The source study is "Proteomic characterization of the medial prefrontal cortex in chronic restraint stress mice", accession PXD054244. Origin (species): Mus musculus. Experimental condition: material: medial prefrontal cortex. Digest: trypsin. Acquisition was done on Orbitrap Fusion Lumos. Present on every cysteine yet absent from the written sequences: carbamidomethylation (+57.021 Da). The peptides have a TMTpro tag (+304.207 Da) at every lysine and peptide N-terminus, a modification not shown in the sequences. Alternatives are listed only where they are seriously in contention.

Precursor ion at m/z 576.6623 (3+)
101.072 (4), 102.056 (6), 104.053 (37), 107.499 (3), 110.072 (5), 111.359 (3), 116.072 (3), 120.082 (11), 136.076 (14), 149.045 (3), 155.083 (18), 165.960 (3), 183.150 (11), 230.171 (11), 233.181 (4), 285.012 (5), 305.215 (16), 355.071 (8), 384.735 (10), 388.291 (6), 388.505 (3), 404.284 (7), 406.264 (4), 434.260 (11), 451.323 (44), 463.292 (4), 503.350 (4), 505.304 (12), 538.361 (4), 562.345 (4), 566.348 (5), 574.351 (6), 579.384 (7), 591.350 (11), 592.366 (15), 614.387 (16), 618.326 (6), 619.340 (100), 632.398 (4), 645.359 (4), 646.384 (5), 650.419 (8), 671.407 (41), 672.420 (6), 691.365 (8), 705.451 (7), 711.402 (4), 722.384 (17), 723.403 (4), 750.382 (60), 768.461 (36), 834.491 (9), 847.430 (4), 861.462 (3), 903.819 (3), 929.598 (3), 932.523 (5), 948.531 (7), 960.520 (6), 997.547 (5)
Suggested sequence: EANMPLPGYK
Posterior probability: 99%
Not ruled out: none
Mods: only the fixed ones | Molecular formula: C66[13C]14H128N14[15N]4O21S | Calculated monoisotopic mass: 1726.9573 Da | Precursor mass error: +4.5 ppm | Backbone bonds with an ion: 8 of 9 | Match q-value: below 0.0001 | Residues whose order the peaks leave open: A2-N3
What each peak is: 102.06 -> imm. E; 104.05 -> imm. M; 136.08 -> imm. Y; 155.08 -> internal PG; 305.22 -> tag ion; 384.74 -> y4²⁺; 406.26 -> a1; 434.26 -> b1; 451.32 -> y1; 591.35 -> a3; 614.39 -> y2; 619.34 -> b3; 671.41 -> y3; 722.38 -> a4; 750.38 -> b4; 768.46 -> y4; 847.43 -> b5; 932.52 -> a6; 960.52 -> b6